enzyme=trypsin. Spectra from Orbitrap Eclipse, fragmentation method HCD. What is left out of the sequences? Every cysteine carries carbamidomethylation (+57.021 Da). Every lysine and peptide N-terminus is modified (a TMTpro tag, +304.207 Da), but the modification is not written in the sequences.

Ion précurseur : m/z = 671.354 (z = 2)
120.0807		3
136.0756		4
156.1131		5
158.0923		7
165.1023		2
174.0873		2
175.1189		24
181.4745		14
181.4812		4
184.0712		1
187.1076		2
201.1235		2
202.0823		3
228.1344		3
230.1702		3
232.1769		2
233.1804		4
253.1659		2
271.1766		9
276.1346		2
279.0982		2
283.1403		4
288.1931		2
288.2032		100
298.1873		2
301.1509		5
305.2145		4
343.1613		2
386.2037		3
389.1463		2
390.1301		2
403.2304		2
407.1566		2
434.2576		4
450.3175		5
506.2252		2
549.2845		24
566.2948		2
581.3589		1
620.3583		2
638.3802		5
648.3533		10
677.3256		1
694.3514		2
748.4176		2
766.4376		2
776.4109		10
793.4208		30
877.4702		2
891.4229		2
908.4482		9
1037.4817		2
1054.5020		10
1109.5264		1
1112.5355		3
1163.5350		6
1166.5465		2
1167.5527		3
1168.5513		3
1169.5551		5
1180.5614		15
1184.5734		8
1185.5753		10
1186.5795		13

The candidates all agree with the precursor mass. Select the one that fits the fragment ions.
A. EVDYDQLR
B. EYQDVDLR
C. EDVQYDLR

Best fit: C
For the b and y ions, the match counts are 7 for A, 6 for B and 12 for C.

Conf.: secure, 99%
Interpreted peaks: 136.0756 -> Imm-Y, 158.0923 -> y(1)-17, 175.1189 -> y(1), 228.1344 -> internal-VQ, 271.1766 -> y(2)-17, 279.0982 -> internal-YD, 288.2032 -> y(2), 305.2145 -> intact tag, 343.1613 -> internal-DVQ, 386.2037 -> y(3)-17, 403.2304 -> y(3), 407.1566 -> internal-QYD, 434.2576 -> b(1), 506.2252 -> internal-DVQY, 549.2845 -> b(2), 566.2948 -> y(4), 620.3583 -> a(3), 648.3533 -> b(3), 677.3256 -> y(5)-17, 694.3514 -> y(5), 748.4176 -> a(4), 776.4109 -> b(4), 793.4208 -> y(6), 891.4229 -> y(7)-17, 908.4482 -> y(7), 1037.4817 -> b(6)-17, 1054.5020 -> b(6)